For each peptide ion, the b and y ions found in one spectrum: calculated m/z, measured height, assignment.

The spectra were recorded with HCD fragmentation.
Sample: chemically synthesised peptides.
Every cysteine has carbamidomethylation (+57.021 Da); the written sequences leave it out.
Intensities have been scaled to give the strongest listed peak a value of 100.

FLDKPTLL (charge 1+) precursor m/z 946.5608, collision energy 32
245.186 32 y2
261.160 61 b2
346.234 8 y3
376.187 82 b3
443.286 100 y4
504.282 24 b4
571.381 36 y5
601.334 20 b5
686.408 17 y6
702.382 16 b6
799.492 3 y7
815.466 44 b7

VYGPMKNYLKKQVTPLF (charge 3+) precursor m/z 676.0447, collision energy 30
166.086 66 y1
263.139 100 b2
279.170 10 y2
320.160 8 b3
376.223 55 y3
477.271 10 y4
618.871 5 y10^2
725.897 8 b12^2
775.432 16 b13^2
825.955 73 b14^2
853.987 6 y14^2
874.482 13 b15^2
882.497 76 y15^2
931.024 29 b16^2
953.455 8 b8
964.029 15 y16^2
1066.539 8 b9

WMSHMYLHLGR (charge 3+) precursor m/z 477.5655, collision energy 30
175.119 50 y1
232.140 40 y2
241.645 49 y4^2
345.224 100 y3
445.239 16 y7^2
482.283 82 y4
513.769 57 y8^2
557.285 73 y9^2
595.367 31 y5
622.805 38 y10^2
758.431 59 y6
889.471 74 y7

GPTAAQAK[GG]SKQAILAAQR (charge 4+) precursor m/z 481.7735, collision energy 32
155.081 17 b2
175.119 8 y1
256.129 8 b3
279.672 4 y5^2
303.178 6 y2
327.166 4 b4
352.193 2 b10^3
374.215 28 y3
398.203 3 b5
445.252 77 y4
526.262 2 b6
527.786 1 b10^2
541.306 5 b16^3
543.325 1 y10^2
558.336 100 y5
591.815 1 b11^2
597.299 1 b7
627.333 4 b12^2
664.394 3 y11^2
671.420 18 y6
683.875 2 b13^2
699.912 7 y12^2
742.457 11 y7
763.942 2 y13^2
799.460 8 y14^2
839.437 3 b8
870.516 3 y8

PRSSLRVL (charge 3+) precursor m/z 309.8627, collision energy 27
127.584 4 b2^2
132.102 10 y1
171.100 4 b3^2
214.616 4 b4^2
231.170 3 y2
254.161 22 b2
341.193 7 b3
349.209 100 b6^2
387.271 54 y3
398.743 5 b7^2
415.764 47 y7^2
428.225 28 b4
500.355 29 y4
541.309 8 b5
587.388 11 y5
674.420 9 y6

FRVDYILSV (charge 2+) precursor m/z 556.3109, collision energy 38
118.086 27 y1
205.118 64 y2
304.177 5 b2
403.245 2 b3
518.272 76 b4
681.336 100 b5
794.420 76 b6
907.504 22 b7
994.536 4 b8

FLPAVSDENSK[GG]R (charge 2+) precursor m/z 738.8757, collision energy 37
175.119 9 y1
261.160 9 b2
358.213 2 b3
417.257 4 y2
429.250 2 b4
475.220 1 y7^2
504.289 6 y3
524.755 1 y8^2
528.318 1 b5
608.799 12 y10^2
618.332 16 y4
747.374 34 y5
862.401 23 y6
949.433 100 y7
1048.502 58 y8
1119.539 37 y9
1216.592 43 y10

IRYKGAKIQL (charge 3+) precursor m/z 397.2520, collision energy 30
132.102 82 y1
260.160 11 y2
270.192 70 b2
281.179 18 b4^2
309.690 18 b5^2
345.208 25 b6^2
409.256 100 b7^2
433.256 36 b3
465.798 70 b8^2
501.340 12 y4
529.827 51 b9^2
538.832 45 y9^2
561.351 50 b4
572.377 5 y5
618.372 8 b5
629.398 29 y6
689.409 28 b6
817.504 22 b7
930.588 4 b8

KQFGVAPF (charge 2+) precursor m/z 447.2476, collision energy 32
166.086 2 y1
257.161 3 b2
263.139 100 y2
334.176 7 y3
404.229 3 b3
461.251 3 b4
560.319 12 b5
631.356 32 b6

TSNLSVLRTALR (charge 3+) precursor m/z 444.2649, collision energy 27
175.119 3 y1
189.087 12 b2
303.130 2 b3
308.698 1 y5^2
365.240 3 y6^2
414.774 7 y7^2
458.290 36 y8^2
514.832 30 y9^2
571.854 100 y10^2
615.370 55 y11^2

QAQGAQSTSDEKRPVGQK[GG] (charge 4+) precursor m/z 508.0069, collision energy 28
200.103 10 b2
261.156 6 y1
328.162 3 b3
385.183 7 b4
419.890 5 y10^3
453.572 6 y11^3
456.220 10 b5
463.780 5 y7^2
482.583 6 y12^3
525.269 9 y13^3
528.301 9 y8^2
567.955 10 y15^3
584.279 4 b6
585.815 14 y9^2
610.642 6 y16^3
629.331 67 y10^2
679.855 45 y11^2
723.371 100 y12^2
787.400 10 y13^2
851.429 4 y15^2

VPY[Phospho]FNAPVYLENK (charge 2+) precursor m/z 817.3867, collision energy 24
147.113 4 y1
197.128 4 b2
261.156 15 y2
390.198 8 y3
440.158 7 b3
503.282 8 y4
587.227 6 b4
666.346 11 y5
701.269 6 b5
767.853 100 y12^2
772.307 18 b6
862.467 24 y7
869.359 1 b7
933.504 6 y8
968.428 12 b8
1047.547 7 y9
1131.491 9 b9
1194.615 7 y10
1244.575 9 b10
1373.618 9 b11
1437.645 6 y11
1487.661 3 b12

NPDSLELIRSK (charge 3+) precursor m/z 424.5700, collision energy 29
147.113 16 y1
212.103 10 b2
234.145 10 y2
252.169 16 y4^2
308.711 57 y5^2
327.130 2 b3
373.232 97 y6^2
390.246 46 y3
414.162 5 b4
429.774 39 y7^2
473.290 48 y8^2
503.330 100 y4
530.803 69 y9^2
579.330 61 y10^2
616.414 87 y5
656.289 5 b6
745.457 59 y6
858.541 10 y7
945.573 11 y8
1060.600 8 y9